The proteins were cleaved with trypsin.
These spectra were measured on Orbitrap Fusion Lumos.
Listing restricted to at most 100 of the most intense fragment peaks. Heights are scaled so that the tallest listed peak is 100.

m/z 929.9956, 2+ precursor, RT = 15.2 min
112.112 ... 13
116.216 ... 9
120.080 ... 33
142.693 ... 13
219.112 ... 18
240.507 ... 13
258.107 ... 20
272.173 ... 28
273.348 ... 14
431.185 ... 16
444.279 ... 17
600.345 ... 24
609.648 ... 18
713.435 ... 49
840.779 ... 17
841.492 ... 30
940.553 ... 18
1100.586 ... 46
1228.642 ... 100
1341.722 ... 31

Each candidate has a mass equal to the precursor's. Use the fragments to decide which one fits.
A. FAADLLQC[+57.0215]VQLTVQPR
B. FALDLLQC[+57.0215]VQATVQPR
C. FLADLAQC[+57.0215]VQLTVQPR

Answer: A
b and y ions matched to peaks: 9 for A, 3 for B and 7 for C.

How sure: high, 99%
Interpreted peaks:
- 120.080: immonium F
- 219.112: b2
- 258.107: internal AAD
- 272.173: y2
- 600.345: y5
- 713.435: y6
- 841.492: y7
- 940.553: y8
- 1100.586: y9
- 1228.642: y10
- 1341.722: y11